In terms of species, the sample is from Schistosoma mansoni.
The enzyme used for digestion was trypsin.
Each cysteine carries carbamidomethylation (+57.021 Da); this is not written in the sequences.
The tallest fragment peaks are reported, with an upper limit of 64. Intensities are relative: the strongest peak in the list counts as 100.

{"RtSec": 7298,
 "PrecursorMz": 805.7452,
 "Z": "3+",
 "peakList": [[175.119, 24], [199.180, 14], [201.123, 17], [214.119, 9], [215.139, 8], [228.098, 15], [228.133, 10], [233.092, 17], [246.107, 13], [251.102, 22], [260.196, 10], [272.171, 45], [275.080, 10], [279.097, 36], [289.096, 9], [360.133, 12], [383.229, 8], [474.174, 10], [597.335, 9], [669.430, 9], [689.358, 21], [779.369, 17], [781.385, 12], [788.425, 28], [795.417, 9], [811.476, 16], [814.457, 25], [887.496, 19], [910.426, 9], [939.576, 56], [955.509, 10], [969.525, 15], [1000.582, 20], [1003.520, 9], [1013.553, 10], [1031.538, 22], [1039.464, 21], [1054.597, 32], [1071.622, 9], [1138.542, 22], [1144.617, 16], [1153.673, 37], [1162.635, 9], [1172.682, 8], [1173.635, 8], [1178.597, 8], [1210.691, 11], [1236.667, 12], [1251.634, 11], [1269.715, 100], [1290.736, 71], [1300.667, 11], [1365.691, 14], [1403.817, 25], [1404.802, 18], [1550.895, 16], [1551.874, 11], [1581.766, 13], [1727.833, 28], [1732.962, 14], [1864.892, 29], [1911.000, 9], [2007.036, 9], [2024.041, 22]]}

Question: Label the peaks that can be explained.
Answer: 260.196 is y2 +LK, 669.430 is y7, 939.576 is y9 +NR, 1054.597 is y10 +D, 1153.673 is y11 +V, 1290.736 is y12 +H, 1403.817 is y13 +L, 1550.895 is y14 +F, 811.476 is y15 2+ +A, 955.509 is y17 2+ +CQ, 2024.041 is y18 +N, 279.097 is b2 +YD, 1732.962 is y16-NH3, 2007.036 is y18-NH3, 1003.520 is y18-H2O 2+, 251.102 is a2, 360.133 is int. CQA

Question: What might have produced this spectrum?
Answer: YDINCQAFLHVDNRPGAALLK
How sure: confident, 99%

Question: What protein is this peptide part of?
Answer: Smp_202690 (A0A3Q0KV25), residues 91 to 111.